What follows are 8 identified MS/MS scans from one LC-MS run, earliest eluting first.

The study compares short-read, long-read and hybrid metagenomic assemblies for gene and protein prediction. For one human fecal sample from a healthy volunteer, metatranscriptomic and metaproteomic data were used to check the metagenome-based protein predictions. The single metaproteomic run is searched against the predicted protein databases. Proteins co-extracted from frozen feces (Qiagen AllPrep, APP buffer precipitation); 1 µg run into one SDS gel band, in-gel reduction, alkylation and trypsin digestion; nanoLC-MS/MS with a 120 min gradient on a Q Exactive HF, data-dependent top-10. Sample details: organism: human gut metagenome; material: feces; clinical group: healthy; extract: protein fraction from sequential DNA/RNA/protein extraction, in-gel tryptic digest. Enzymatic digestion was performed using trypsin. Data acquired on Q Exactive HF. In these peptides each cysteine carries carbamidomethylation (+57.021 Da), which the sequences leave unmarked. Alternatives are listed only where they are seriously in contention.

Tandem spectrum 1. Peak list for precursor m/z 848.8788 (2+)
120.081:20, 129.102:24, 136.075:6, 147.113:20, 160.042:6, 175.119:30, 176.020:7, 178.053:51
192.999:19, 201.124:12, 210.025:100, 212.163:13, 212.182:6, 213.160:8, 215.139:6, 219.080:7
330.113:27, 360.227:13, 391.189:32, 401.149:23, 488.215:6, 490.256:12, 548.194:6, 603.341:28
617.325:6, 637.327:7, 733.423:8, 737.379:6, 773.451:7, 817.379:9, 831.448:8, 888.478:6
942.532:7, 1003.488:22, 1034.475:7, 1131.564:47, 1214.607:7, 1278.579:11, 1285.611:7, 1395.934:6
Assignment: EAM[Oxidation]AM[Oxidation]GADDAVLVTDR (confident)
Modifications: oxidation on M3 and oxidation on M5
Error: -0.8 ppm
Intensity explained: 39%
Labelled peaks: y1 at 175.12 | b3-H2O at 330.11 | y3 at 391.19 | b4-H2O at 401.15 | y4 at 490.26 | b5-H2O at 548.19 | y5 at 603.34 | y7 at 773.45 | y8 at 888.48 | y9 at 1003.49 | y11 at 1131.56 | y12 at 1278.58

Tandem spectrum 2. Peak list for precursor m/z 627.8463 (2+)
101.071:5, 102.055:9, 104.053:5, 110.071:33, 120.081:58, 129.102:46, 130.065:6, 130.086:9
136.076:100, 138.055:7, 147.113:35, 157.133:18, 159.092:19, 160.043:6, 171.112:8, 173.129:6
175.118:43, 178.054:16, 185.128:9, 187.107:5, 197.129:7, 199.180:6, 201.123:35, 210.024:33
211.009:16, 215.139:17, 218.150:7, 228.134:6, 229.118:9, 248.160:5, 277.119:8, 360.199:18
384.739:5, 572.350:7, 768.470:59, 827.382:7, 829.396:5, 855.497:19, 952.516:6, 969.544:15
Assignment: GDINSPVLVGGAR (confident)
Modifications: none
Error: +4.2 ppm
Intensity explained: 23%
Labelled peaks: y1 at 175.12 | y4 at 360.20 | y8(2+) at 384.74 | y6 at 572.35 | y8 at 768.47 | y9 at 855.50 | y10 at 969.54

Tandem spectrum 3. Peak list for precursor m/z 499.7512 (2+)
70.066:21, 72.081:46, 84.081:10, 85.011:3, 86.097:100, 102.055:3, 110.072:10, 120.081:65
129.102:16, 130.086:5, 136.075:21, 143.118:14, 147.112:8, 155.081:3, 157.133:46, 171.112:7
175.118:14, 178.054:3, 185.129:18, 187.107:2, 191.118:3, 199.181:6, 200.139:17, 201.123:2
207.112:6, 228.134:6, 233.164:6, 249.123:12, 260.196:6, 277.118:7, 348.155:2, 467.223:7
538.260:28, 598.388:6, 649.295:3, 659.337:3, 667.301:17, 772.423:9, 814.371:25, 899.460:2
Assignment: ALFEAYER (confident)
Modifications: none
Error: +1.0 ppm
Intensity explained: 63%
Labelled peaks: imm L/I at 86.10 | imm E at 102.06 | imm F at 120.08 | imm Y at 136.08 | a2 at 157.13 | y1 at 175.12 | b2 at 185.13 | int. FE-CO at 249.12 | int. FE at 277.12 | int. FEA at 348.16 | y3 at 467.22 | y4 at 538.26 | y5-H2O at 649.30 | y5 at 667.30 | y6 at 814.37

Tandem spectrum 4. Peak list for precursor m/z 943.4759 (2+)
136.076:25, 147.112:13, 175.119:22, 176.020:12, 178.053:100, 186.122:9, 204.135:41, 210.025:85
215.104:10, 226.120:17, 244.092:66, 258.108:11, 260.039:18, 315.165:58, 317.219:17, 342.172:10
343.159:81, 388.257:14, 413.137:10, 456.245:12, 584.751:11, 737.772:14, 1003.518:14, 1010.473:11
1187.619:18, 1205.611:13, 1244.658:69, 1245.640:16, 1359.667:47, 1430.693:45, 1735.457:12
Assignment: AGDVIADGPSTSQGELALGK (confident)
Modifications: none
Error: -3.0 ppm
Intensity explained: 56%
Labelled peaks: y1 at 147.11 | y2-H2O at 186.12 | y2 at 204.14 | int. DV at 215.10 | b3 at 244.09 | a4 at 315.17 | y3 at 317.22 | b4 at 343.16 | y4 at 388.26 | b5 at 456.25 | y12 at 1187.62 | y13 at 1244.66 | y14 at 1359.67 | y15 at 1430.69

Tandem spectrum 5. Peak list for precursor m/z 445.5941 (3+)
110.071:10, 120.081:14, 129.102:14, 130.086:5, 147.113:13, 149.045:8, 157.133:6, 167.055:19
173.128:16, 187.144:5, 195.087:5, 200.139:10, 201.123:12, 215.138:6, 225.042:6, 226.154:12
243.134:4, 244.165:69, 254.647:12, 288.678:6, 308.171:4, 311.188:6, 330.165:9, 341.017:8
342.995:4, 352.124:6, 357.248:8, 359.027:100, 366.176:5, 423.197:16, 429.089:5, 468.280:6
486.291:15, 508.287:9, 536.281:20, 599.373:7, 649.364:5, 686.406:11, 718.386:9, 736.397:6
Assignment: VEHGILSIEIPK (confident)
Modifications: none
Error: -0.1 ppm
Intensity explained: 55%
Labelled peaks: imm H at 110.07 | y1-H2O at 129.10 | y1-NH3 at 130.09 | y1 at 147.11 | int. HG at 195.09 | a2 at 201.12 | int. IE-CO at 215.14 | y2-H2O at 226.15 | int. IE at 243.13 | y2 at 244.17 | int. HGI at 308.17 | int. SIE at 330.17 | y3 at 357.25 | b3 at 366.18 | b4 at 423.20 | y4-H2O at 468.28 | y4 at 486.29 | a5 at 508.29 | b5 at 536.28 | y5 at 599.37 | b6 at 649.36 | y6 at 686.41 | b7-H2O at 718.39 | b7 at 736.40

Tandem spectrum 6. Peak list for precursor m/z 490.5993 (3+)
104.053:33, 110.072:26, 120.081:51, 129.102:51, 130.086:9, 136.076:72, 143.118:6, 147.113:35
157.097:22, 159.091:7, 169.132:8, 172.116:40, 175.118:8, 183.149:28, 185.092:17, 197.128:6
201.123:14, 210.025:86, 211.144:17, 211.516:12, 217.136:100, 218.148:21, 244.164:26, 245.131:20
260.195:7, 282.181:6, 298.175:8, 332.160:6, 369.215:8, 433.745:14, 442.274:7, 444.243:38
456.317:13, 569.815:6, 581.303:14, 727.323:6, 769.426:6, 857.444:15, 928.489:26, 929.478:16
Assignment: MISPLAYIHPEAK (confident)
Modifications: none
Error: +0.8 ppm
Intensity explained: 65%
Labelled peaks: imm M at 104.05 | imm H at 110.07 | y1-H2O at 129.10 | y1-NH3 at 130.09 | imm Y at 136.08 | y1 at 147.11 | int. SP-CO at 157.10 | int. PL-CO at 183.15 | int. SP at 185.09 | y2-NH3 at 201.12 | int. PL at 211.14 | a2 at 217.14 | y2 at 218.15 | b2 at 245.13 | int. PLA at 282.18 | int. ISP at 298.18 | b3 at 332.16 | int. SPLA at 369.22 | y4 at 444.24 | y10(2+) at 569.82 | y5 at 581.30 | y7 at 857.44 | y8 at 928.49

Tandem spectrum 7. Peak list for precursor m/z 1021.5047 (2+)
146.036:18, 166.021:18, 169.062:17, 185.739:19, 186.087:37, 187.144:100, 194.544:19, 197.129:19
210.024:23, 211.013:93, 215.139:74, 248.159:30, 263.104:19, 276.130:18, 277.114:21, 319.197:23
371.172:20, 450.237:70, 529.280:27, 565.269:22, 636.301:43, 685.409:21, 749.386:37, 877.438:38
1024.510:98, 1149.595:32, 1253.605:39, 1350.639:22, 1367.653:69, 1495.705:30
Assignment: TIGQFQNTQFQLADMATK (confident)
Modifications: none
Error: +0.5 ppm
Intensity explained: 70%
Labelled peaks: int. GQ at 186.09 | a2 at 187.14 | b2-H2O at 197.13 | b2 at 215.14 | y2 at 248.16 | y3 at 319.20 | y4 at 450.24 | b5-H2O at 529.28 | y5 at 565.27 | y6 at 636.30 | y7 at 749.39 | y8 at 877.44 | y9 at 1024.51 | y11 at 1253.61 | y12-NH3 at 1350.64 | y12 at 1367.65 | y13 at 1495.71

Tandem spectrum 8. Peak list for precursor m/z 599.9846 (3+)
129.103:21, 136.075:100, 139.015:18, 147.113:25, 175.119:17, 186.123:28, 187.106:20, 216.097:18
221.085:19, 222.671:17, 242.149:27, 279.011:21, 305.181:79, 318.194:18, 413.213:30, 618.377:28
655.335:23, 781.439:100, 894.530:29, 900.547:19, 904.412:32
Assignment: VGGGDSFGGGLIYSLLTGK (fairly confident)
Modifications: none
Error: +0.6 ppm
Intensity explained: 67%
Labelled peaks: a2 at 129.10 | imm Y at 136.08 | y1 at 147.11 | a3 at 186.12 | y2-NH3 at 187.11 | y3 at 305.18 | y6 at 618.38 | y7 at 781.44 | y8 at 894.53 | b11 at 904.41